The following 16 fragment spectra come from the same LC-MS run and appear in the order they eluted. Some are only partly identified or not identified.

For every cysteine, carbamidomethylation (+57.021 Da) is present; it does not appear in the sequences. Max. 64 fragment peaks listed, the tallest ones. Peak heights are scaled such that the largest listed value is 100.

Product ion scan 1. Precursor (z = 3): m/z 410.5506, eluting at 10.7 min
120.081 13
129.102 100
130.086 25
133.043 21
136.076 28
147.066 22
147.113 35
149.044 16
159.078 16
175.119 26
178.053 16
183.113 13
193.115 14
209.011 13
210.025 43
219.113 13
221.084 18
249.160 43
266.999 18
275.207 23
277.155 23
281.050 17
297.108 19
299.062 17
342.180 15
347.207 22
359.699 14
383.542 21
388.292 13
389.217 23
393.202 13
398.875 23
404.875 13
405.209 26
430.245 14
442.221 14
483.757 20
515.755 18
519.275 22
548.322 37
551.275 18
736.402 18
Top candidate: KAFM[Oxidation]STCLKK 99%
Bond coverage: 8 of 9
Peak assignments:
129.102 → y1-H2O
548.322 → y4
147.113 → y1
130.086 → y1-NH3
275.207 → y2
389.217 → p-CH4SO+++
347.207 → b3
519.275 → y9-CH4SO++
133.043 → imm(C(cam))
483.757 → y8-CH4SO++
515.755 → y8++
736.402 → y6
551.275 → y9++
359.699 → y6-H2O++
430.245 → b4-CH4SO
442.221 → y7++
183.113 → b2-NH3
388.292 → y3
120.081 → imm(F)
404.875 → p-NH3+++

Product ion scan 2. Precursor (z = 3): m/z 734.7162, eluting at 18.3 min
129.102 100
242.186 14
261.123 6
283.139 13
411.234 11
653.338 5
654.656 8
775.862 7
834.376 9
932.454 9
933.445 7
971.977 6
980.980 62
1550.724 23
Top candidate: LKPGQKPQQTYVEECLAGR 90%
Bond coverage: 5 of 18
Peak assignments:
980.980 → y17++
1550.724 → y13
242.186 → b2
283.139 → internal PGQ
411.234 → internal KPGQ
932.454 → y16++
834.376 → y7
933.445 → y8
775.862 → y13++
971.977 → y17-H2O++

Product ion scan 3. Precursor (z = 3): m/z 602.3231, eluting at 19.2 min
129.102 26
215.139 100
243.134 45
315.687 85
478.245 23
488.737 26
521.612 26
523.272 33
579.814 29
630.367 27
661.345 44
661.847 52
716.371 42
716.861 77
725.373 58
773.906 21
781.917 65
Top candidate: EIIQYIGDKDPTTRR 90%
Bond coverage: 6 of 14
Peak assignments:
215.139 → a2
315.687 → y5++
716.861 → y12-NH3++
781.917 → y13++
725.373 → y12++
661.847 → y11++ M+1
243.134 → b2
661.345 → y11++
716.371 → y12-H2O++
523.272 → y9++
579.814 → y10++
630.367 → y5
521.612 → y13+++

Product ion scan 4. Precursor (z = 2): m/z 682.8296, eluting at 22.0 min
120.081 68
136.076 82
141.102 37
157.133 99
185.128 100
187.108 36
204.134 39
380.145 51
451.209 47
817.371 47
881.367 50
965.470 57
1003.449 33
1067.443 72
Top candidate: AIIWDEASQGM[Oxidation]K 90%
Bond coverage: 3 of 11
Peak assignments:
185.128 → b2
157.133 → a2
1067.443 → y9
881.367 → y8
817.371 → y8-CH4SO
1003.449 → y9-CH4SO

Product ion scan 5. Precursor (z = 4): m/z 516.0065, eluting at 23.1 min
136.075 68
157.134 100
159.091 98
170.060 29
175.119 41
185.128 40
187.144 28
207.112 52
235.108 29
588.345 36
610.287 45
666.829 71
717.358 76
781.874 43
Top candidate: ALGAWETIDYSHEDVAKR 90%
Bond coverage: 7 of 17
Peak assignments:
157.134 → a2
159.091 → imm(W)
717.358 → y12++
666.829 → y11++
136.075 → imm(Y)
610.287 → y10++
781.874 → y13++
175.119 → y1
185.128 → b2
588.345 → y5

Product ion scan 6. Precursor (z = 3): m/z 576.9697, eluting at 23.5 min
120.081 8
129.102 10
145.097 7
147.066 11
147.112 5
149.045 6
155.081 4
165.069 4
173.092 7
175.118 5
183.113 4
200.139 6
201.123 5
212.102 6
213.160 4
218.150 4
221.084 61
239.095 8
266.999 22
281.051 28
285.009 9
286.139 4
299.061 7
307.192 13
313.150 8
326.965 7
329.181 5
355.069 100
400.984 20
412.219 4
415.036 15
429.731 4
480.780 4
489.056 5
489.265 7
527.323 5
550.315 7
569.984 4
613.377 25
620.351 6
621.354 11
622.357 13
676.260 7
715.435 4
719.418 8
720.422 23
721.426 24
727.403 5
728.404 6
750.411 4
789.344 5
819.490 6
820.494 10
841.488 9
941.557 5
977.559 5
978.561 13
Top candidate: M[Oxidation]QDDAVIVLDPVNRK 90%
Bond coverage: 7 of 14
Peak assignments:
613.377 → y5
307.192 → y5++
129.102 → y1-H2O
841.488 → y7
676.260 → b6
212.102 → b2-CH4SO
728.404 → y6
727.403 → y13++
527.323 → y9++
789.344 → b7
147.112 → y1

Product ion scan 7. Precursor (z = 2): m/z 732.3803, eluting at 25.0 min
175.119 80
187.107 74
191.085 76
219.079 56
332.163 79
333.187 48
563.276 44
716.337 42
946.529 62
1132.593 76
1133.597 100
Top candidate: M[Oxidation]AIGETLTNLAASR 35%; alternatively M[Oxidation]AIGETITNLAASR 35%; alternatively M[Oxidation]AIGETLTNIAASR 15%
Peak assignments under the best match:
1133.597 → y11 M+1
175.119 → y1
332.163 → b3
1132.593 → y11
191.085 → a2
946.529 → y9
219.079 → b2
333.187 → y3

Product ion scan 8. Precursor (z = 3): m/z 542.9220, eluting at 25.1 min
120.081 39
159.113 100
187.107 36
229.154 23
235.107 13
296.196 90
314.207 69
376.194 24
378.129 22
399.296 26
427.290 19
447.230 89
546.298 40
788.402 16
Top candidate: SVFDDFQNQVASNR 90%
Bond coverage: 5 of 13
Peak assignments:
159.113 → a2
447.230 → y4
546.298 → y5
120.081 → imm(F)
187.107 → b2
376.194 → y3
378.129 → internal FDD
788.402 → y7

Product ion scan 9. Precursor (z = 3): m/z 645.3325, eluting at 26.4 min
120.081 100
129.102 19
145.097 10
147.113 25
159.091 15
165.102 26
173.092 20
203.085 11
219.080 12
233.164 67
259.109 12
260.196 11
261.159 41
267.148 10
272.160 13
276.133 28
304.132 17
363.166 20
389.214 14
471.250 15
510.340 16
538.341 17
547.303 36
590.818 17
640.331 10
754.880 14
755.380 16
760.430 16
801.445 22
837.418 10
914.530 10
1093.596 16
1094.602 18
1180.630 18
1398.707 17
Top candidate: LFFQSMSPTEQQHIIK 90%
Bond coverage: 7 of 15
Peak assignments:
120.081 → imm(F)
233.164 → a2
261.159 → b2
547.303 → y9++
276.133 → internal FQ
147.113 → y1
363.166 → internal FQS
129.102 → y1-H2O
1180.630 → y10
1094.602 → y9 M+1
1398.707 → y12
590.818 → y10++
1093.596 → y9
755.380 → y13-H2O++ M+1
510.340 → y4
754.880 → y13-H2O++
219.080 → internal SM
260.196 → y2
837.418 → y14++
Apparently also in the isolation window: TAMAIDAIINQK/2 at m/z 644.85, with b2 173.092, b3 304.132, y3 389.214, y7 801.445, y8 914.530

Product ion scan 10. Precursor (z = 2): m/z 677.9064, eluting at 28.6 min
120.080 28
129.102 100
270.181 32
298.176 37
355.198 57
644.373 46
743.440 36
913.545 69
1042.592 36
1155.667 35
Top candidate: AKLEGLVADLVAR 90%
Bond coverage: 5 of 12
Peak assignments:
913.545 → y9
644.373 → y6
298.176 → b6-NH3++
1042.592 → y10
743.440 → y7
1155.667 → y11
270.181 → internal GLV

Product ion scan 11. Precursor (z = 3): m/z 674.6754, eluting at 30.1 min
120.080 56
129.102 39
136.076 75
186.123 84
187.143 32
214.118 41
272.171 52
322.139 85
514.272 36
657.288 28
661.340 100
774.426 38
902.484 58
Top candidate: TGYLVEMGPTAQIFQNPR 90%
Bond coverage: 6 of 17
Peak assignments:
661.340 → y5
322.139 → b3
136.076 → imm(Y)
902.484 → y7
120.080 → imm(F)
272.171 → y2
774.426 → y6
514.272 → y4

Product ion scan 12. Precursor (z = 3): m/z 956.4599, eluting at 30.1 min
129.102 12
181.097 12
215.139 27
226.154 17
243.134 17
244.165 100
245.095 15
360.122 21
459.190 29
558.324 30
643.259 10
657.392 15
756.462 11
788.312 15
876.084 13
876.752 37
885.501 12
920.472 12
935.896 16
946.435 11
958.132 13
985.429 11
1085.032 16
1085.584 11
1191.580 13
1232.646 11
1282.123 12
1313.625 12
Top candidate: LEPM[Oxidation]DVEEAGKEYQFAEEVVGGTVPK 90%
Bond coverage: 8 of 25
Peak assignments:
244.165 → y2
558.324 → y6
459.190 → internal PM[Oxidation]DV
215.139 → a2
360.122 → internal PM[Oxidation]D
243.134 → b2
226.154 → y2-H2O
245.095 → internal PM[Oxidation]
657.392 → y7
129.102 → y1-H2O
885.501 → y9
1085.584 → y11
756.462 → y8
1232.646 → y12

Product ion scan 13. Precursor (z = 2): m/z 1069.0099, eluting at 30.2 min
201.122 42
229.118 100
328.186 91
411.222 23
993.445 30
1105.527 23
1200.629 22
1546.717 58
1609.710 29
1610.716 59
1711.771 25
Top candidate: VEVVTPEDYLGDVM[Oxidation]GDLNR 60%; alternatively anything else 40%
Peak assignments:
229.118 → b2
328.186 → b3
201.122 → a2
1609.710 → y14
1105.527 → y10

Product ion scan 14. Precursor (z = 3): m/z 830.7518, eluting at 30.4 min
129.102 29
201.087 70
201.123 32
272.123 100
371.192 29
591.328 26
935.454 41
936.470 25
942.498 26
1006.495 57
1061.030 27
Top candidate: AEAVADDETLDKLIAASDAVM[Oxidation]VAR 90%
Bond coverage: 6 of 23
Peak assignments:
272.123 → b3
201.087 → b2
1006.495 → y10
935.454 → y9
371.192 → b4
942.498 → y10-CH4SO
591.328 → y5

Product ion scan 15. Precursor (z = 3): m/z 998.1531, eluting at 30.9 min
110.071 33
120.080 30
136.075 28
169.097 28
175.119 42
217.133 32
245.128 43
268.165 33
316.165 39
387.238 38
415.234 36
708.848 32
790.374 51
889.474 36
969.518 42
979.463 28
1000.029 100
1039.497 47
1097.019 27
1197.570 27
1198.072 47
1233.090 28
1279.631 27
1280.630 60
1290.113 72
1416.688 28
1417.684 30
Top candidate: FPAVNASIDGNDIVYHGFADVGVAVSSDR 90%
Bond coverage: 10 of 28
Peak assignments:
1280.630 → y25-H2O++
790.374 → y15++
1039.497 → y20++
245.128 → b2
175.119 → y1
316.165 → b3
387.238 → a4
889.474 → y9
415.234 → b4
110.071 → imm(H)
268.165 → internal PAV
708.848 → y14++
217.133 → a2
120.080 → imm(F)
1417.684 → y14 M+1
136.075 → imm(Y)
169.097 → internal PA
1416.688 → y14
1097.019 → y21++
1279.631 → y13

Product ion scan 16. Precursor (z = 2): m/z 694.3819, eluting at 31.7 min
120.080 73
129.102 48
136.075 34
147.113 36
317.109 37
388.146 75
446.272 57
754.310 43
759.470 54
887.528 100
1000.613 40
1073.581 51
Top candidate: DSNAIQSILGTIR 90%
Bond coverage: 5 of 12
Peak assignments:
887.528 → y8
388.146 → b4
446.272 → y4
759.470 → y7
1000.613 → y9
317.109 → b3

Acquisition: Experimental condition: material: biological traces on historical clothing; extract: SDS-PAGE single band, trypsin digest. Digestion was done with trypsin. For these measurements the instrument was Orbitrap Astral.